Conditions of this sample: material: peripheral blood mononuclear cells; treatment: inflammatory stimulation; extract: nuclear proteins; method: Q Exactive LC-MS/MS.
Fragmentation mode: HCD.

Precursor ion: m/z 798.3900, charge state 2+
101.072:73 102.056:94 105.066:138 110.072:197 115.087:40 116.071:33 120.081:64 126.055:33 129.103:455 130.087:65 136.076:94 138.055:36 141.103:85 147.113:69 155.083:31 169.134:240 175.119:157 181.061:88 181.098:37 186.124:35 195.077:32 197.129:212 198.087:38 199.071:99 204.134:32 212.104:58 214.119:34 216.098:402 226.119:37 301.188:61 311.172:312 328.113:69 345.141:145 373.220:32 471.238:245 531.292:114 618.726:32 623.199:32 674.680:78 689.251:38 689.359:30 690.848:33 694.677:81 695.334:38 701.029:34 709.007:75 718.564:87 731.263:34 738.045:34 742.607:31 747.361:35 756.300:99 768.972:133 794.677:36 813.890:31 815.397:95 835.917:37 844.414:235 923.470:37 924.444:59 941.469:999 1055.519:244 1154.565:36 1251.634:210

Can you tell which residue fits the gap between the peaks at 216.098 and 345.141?
That is a gap of 129.043, so it matches glutamate (E) (residue mass 129.043).

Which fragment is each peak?
y1 +R at 175.119, y3 +PT at 373.220, y5 +AS at 531.292, y7 +SE at 747.361, y8 +P at 844.414, y9 +P at 941.469, y9^2+ at 471.238, y10 +N at 1055.519, y12 +PV at 1251.634, y13^2+ +E at 690.848, b2 +SQ at 216.098, b3 +E at 345.141, y9-17 at 924.444, b2-18 at 198.087, b2-17 at 199.071, b3-17 at 328.113, int PV-28 at 169.134, int VN-28 at 186.124, int PV at 197.129, int NP at 212.104, int VN at 214.119, int PVN at 311.172, imm Q at 101.072, imm E at 102.056

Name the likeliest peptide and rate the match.
#1 SQEPVNPPSEASPTR (99%)

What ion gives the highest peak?
That's y9 at m/z 941.469, in other words the last 9 residues (PPSEASPTR), charge 1+.

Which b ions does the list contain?
b2 and b3.